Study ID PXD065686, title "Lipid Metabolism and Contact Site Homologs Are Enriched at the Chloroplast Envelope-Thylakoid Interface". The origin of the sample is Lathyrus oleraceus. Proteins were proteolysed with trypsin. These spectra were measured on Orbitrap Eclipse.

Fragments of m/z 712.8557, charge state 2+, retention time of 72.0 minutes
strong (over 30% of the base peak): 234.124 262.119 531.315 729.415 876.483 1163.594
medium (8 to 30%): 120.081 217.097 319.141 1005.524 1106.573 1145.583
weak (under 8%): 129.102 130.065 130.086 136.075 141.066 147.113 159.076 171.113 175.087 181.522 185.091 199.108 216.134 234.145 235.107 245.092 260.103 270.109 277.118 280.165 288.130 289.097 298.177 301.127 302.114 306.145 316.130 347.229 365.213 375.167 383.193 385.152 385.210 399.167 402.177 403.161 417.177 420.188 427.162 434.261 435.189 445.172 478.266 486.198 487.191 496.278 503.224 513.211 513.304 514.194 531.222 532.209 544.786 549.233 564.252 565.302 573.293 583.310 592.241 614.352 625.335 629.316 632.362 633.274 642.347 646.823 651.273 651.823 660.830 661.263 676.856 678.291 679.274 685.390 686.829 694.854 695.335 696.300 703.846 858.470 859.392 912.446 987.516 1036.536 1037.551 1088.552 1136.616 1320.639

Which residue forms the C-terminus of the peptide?
K (lysine).

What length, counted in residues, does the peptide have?
13 residues in total.

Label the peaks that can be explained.
imm(F)	120.081
y1-H2O	129.102
y1-NH3	130.086
internal GT-H2O	141.066
y1	147.113
internal GT	159.076
internal PT-CO	171.113
internal PS	185.091
internal PT	199.108
y2-H2O	216.134
a2	234.124
y2	234.145
b2-NH3	245.092
b2	262.119
internal EF	277.118
internal PSL-H2O	280.165
internal PSL	298.177
b3-H2O	301.127
b3-NH3	302.114
internal FGT	306.145
b3	319.141
y3	347.229
y7++	365.213
internal PTPS	383.193
internal PSLS	385.210
b4-H2O	402.177
b4-NH3	403.161
b4	420.188
y4	434.261
internal FGTE	435.189
internal PTPSL	496.278
y5-H2O	513.304
b5-H2O	531.222
y5	531.315
b5-NH3	532.209
y10-H2O++	544.786
b5	549.233
y11-H2O++	573.293
internal PTPSLS	583.310
y6-H2O	614.352
y6	632.362
b6-H2O	678.291
b6-NH3	679.274
b6	696.300
prec-H2O++	703.846
y7	729.415
y8-H2O	858.470
y8	876.483
y9-H2O	987.516
y9	1005.524
y10	1106.573
y11-H2O	1145.583
y11	1163.594

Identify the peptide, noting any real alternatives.
NFGTEFPTPSLSK, confident

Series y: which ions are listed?
y1, y2, y3, y4, y5, y6, y7, y8, y9, y10 and y11.